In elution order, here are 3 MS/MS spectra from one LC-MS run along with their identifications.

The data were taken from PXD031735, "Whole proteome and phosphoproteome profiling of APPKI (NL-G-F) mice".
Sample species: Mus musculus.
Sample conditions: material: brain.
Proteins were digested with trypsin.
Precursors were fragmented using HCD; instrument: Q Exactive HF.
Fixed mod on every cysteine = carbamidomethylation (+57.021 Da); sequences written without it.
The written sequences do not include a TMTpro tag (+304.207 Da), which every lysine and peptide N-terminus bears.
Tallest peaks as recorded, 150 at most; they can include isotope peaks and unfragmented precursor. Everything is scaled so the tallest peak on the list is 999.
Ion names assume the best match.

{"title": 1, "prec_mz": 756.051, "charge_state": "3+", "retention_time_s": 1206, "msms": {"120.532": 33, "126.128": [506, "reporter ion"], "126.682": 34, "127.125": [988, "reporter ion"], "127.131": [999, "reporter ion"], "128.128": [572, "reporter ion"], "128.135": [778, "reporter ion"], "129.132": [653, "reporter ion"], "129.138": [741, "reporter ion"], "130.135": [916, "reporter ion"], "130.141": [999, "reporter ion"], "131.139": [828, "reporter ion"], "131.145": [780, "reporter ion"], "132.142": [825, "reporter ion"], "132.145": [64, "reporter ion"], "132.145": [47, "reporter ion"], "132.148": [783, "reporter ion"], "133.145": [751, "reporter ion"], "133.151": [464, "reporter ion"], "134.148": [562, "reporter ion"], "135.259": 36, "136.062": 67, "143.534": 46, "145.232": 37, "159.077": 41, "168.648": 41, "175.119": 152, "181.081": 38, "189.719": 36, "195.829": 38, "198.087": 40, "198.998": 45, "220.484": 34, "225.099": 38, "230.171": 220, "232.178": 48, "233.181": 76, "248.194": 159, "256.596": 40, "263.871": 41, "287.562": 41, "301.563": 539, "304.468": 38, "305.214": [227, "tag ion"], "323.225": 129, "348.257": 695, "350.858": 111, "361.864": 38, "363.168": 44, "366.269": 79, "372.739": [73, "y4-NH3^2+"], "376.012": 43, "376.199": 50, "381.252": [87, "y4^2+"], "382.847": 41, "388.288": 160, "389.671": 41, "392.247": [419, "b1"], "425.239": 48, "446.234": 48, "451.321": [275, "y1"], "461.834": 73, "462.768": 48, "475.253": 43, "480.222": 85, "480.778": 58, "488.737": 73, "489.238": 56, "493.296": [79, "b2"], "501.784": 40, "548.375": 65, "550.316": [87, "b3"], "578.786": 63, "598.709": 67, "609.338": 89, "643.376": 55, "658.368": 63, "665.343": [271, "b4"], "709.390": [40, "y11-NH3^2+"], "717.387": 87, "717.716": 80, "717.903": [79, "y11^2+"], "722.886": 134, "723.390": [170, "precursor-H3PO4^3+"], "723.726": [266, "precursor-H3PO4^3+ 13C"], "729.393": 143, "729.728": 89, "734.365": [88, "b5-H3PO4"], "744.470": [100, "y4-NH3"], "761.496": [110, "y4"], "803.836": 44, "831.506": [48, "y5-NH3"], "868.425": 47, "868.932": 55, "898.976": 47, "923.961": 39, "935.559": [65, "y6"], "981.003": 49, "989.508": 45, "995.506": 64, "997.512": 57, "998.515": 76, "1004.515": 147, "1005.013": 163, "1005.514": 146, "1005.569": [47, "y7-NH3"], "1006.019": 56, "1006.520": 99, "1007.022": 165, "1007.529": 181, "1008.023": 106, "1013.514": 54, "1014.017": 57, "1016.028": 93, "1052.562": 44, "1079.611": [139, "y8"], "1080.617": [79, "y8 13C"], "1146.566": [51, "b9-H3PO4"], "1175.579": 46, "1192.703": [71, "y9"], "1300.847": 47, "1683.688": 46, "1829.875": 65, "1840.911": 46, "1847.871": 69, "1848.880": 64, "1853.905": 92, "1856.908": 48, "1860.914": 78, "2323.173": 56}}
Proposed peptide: STGDS(+79.97)QNLGSSSPGRK
Assignment confidence: confident
Also possible: nothing close
Stretches of unproven order: Q6-N7, G9-S10, P13-R15

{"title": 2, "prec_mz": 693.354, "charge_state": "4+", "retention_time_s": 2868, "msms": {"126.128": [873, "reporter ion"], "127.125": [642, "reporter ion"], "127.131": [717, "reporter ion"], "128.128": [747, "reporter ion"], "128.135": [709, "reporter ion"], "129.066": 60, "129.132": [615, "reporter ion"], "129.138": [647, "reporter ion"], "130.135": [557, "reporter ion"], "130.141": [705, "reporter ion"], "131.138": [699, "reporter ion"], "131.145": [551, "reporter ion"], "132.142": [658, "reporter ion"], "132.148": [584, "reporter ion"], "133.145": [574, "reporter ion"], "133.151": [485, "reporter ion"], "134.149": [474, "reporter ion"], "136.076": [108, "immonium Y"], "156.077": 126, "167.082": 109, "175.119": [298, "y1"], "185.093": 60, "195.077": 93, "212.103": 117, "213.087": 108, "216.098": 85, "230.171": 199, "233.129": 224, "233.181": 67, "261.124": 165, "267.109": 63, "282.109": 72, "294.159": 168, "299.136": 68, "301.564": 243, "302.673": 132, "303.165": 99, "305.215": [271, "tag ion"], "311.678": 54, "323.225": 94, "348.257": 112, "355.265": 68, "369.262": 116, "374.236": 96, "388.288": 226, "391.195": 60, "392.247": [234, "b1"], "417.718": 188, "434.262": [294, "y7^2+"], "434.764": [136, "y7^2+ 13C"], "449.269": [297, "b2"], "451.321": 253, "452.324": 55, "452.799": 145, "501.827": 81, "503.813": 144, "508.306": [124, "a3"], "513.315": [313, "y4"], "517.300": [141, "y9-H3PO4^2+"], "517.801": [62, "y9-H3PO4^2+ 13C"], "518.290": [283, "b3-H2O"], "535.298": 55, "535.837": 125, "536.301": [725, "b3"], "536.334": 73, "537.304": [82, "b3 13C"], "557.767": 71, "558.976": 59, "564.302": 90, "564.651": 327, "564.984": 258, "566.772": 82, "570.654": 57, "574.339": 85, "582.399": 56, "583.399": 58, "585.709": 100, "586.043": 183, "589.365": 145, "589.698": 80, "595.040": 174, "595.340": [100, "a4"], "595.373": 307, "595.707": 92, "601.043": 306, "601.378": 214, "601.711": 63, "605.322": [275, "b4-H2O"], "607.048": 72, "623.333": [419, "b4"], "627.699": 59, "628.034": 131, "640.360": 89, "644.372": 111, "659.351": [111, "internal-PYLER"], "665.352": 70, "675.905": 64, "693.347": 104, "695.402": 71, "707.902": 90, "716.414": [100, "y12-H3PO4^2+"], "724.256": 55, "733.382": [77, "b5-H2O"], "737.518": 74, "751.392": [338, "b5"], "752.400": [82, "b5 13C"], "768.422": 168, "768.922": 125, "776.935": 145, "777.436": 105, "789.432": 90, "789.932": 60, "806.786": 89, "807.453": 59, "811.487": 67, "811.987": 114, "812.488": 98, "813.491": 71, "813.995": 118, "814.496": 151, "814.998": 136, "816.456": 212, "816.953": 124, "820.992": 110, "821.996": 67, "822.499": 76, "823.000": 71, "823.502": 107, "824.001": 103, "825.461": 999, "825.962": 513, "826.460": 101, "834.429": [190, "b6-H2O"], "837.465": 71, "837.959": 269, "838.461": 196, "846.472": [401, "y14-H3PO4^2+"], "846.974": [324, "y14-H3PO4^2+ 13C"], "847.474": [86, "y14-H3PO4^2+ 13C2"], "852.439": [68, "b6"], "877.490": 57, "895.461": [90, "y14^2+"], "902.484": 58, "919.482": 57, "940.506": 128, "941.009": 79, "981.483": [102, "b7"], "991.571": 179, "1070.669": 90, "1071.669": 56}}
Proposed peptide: SGSSQTEPYLERPS(+79.97)PTRPLQR
Assignment confidence: probable
Also possible: nothing close
Stretches of unproven order: P8-S14, P15-R17, P18-Q20

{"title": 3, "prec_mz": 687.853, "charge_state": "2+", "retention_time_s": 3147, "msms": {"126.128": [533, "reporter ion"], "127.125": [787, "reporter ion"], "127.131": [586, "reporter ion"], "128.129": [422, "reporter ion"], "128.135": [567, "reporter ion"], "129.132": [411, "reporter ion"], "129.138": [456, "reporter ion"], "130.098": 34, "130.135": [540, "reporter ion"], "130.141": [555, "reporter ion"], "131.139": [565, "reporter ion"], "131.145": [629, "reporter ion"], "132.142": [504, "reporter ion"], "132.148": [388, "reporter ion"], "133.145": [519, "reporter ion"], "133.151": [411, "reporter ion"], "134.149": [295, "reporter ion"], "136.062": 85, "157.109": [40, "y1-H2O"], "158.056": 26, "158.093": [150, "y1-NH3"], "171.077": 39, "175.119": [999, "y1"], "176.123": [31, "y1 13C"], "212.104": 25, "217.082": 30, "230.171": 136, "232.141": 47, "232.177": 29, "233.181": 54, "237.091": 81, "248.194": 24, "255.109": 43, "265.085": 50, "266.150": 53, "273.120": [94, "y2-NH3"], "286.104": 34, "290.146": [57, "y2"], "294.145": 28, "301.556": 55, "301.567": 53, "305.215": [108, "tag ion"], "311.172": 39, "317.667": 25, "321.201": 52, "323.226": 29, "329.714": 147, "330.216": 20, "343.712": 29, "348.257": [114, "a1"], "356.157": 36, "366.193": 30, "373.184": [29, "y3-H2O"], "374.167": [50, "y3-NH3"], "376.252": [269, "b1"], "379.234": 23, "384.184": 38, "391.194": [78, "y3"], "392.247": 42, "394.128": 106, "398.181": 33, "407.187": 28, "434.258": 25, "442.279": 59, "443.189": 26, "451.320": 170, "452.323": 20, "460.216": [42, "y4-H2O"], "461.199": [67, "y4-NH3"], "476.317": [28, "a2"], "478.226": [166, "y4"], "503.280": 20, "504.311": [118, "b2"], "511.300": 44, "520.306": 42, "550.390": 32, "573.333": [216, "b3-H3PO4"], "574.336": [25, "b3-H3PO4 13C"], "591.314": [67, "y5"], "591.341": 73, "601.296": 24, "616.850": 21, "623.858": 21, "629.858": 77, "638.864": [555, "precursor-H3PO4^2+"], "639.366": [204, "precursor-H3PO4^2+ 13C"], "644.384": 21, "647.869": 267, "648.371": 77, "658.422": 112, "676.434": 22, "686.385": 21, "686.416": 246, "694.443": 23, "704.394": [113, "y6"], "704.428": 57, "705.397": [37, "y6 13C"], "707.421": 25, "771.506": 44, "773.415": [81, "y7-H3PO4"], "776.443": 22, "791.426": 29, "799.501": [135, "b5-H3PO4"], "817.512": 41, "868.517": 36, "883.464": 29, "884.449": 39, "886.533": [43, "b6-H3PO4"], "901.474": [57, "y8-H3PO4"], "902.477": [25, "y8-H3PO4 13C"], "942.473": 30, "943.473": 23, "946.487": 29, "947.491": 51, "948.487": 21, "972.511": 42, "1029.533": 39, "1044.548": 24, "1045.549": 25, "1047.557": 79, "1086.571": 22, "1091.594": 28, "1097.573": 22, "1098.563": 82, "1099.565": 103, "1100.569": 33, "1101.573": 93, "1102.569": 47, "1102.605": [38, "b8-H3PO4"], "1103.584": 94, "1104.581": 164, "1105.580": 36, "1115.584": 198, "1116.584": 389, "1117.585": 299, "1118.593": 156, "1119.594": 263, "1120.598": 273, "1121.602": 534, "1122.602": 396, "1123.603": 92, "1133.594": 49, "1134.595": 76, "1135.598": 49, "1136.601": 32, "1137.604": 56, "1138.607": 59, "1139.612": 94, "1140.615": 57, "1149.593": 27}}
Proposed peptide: AQS(+79.97)LLSTDR
Assignment confidence: confident
Also possible: nothing close
Stretches of unproven order: none